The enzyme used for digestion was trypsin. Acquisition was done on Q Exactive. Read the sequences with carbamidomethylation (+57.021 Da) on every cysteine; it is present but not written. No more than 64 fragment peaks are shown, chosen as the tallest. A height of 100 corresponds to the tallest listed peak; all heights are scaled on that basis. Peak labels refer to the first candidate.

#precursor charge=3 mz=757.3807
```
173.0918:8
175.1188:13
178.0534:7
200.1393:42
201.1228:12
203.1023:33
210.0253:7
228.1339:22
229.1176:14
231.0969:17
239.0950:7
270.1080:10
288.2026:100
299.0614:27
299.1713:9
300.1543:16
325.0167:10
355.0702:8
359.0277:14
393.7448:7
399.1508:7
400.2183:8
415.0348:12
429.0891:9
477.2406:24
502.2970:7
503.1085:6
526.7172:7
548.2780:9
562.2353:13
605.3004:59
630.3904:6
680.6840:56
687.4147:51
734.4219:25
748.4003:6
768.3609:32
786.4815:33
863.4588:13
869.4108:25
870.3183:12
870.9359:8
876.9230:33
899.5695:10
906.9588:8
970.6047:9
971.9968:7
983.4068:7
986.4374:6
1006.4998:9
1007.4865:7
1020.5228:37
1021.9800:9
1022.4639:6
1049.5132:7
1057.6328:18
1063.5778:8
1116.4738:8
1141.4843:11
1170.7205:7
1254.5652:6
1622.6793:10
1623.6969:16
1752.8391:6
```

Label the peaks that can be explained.
288.2026 → y2
680.6840 → y19^3+
687.4147 → y6
1020.5228 → y19^2+
203.1023 → a2
786.4815 → y7
1057.6328 → y10
231.0969 → b2
300.1543 → a3
1623.6969 → b16-NH3
175.1188 → y1
270.1080 → int(PGD)
899.5695 → y8
970.6047 → y9
400.2183 → int(GKVD)
502.2970 → y4
971.9968 → y18^2+
399.1508 → int(EPGD)
1170.7205 → y11
393.7448 → y7^2+
630.3904 → y5

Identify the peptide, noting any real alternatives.
TEPGDENNQDISALVGKVDIR
Match confidence: 99%
Also possible: n/a